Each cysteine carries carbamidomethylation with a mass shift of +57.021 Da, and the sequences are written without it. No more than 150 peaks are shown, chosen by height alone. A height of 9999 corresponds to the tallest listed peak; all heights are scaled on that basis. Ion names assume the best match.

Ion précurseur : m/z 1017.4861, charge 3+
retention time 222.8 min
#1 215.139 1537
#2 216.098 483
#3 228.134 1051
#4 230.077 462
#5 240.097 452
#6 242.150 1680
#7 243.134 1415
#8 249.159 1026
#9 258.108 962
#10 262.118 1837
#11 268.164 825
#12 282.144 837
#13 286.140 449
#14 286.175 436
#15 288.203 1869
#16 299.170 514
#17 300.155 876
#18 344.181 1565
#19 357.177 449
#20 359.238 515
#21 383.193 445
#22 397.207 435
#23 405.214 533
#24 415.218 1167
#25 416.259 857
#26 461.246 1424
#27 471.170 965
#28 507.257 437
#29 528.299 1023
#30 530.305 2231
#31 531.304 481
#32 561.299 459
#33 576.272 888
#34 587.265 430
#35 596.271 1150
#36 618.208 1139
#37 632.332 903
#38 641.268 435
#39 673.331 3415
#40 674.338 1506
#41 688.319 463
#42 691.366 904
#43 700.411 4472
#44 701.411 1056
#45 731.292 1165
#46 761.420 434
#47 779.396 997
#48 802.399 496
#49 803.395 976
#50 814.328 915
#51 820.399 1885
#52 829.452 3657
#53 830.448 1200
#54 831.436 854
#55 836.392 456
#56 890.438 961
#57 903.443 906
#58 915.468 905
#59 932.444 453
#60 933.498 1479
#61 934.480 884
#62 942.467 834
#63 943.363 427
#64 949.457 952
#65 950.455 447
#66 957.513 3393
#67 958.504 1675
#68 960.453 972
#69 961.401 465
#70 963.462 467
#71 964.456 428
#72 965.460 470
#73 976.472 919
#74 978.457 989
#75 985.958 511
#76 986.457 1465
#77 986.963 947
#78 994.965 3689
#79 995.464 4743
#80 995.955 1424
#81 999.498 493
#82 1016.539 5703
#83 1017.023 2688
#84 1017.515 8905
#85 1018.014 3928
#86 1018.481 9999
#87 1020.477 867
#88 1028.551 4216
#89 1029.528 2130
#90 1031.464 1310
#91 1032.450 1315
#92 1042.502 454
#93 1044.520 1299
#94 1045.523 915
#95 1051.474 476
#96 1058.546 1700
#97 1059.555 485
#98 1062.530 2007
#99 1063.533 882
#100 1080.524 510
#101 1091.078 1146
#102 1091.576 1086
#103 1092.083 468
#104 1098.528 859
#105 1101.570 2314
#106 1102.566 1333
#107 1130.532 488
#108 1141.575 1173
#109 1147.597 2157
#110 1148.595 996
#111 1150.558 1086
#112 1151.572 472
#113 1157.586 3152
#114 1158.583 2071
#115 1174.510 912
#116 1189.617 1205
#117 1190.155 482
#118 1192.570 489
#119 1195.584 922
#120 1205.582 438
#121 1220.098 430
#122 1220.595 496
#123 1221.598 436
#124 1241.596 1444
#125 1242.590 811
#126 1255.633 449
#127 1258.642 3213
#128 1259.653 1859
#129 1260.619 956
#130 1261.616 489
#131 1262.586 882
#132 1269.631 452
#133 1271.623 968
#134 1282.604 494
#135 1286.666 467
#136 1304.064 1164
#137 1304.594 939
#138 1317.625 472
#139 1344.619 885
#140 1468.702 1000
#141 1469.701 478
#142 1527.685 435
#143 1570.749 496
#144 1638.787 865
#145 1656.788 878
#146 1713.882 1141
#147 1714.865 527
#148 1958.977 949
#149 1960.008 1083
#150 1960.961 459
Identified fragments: 268.16 [b3-H2O] | 282.14 [int(EGL-H2O)] | 286.18 [b3] | 288.20 [y2] | 300.16 [int(EGL)] | 344.18 [int(TLE)] | 397.21 [b4-H2O] | 415.22 [b4] | 416.26 [y3] | 471.17 [int(EPDE)] | 528.30 [b5] | 530.31 [y4] | 531.30 [y4+i] | 618.21 [int(PDEEM(+15.99))] | 691.37 [b6] | 700.41 [y6] | 701.41 [y6+i] | 731.29 [int(PDEEM(+15.99)L)] | 802.40 [b7-H2O] | 820.40 [b7] | 829.45 [y7] | 830.45 [y7+i] | 915.47 [b8-H2O] | 933.50 [b8] | 957.51 [y8] | 985.96 [y17-H2O²⁺] | 986.46 [y17-NH3²⁺] | 986.96 [y17-NH3²⁺+i] | 994.97 [y17²⁺] | 995.46 [y17²⁺+i] | 1028.55 [y9] | 1044.52 [b9-H2O] | 1045.52 [b9-H2O+i] | 1062.53 [b9] | 1063.53 [b9+i] | 1141.58 [b10-H2O] | 1157.59 [y10] | 1158.58 [y10+i] | 1241.60 [y11-NH3] | 1242.59 [y11-NH3+i] | 1258.64 [y11] | 1259.65 [y11+i]
Best match: ATLELYELEPDEEM(+15.99)LTEAQEGLNQLR
Confidence: 0.99
Modified residues: oxidation on M14
Monoisotopic mass: 3049.4438 Da
Explained intensity: 37%
Bond coverage: 16 of 25
Observed mass: 3049.436 Da

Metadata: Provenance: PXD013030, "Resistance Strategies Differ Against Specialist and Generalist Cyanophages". Recorded for this sample: organism: Synechococcus; treatment: uninfected. Proteolytic enzyme: trypsin. Fragment spectra were generated by HCD and measured on Q Exactive.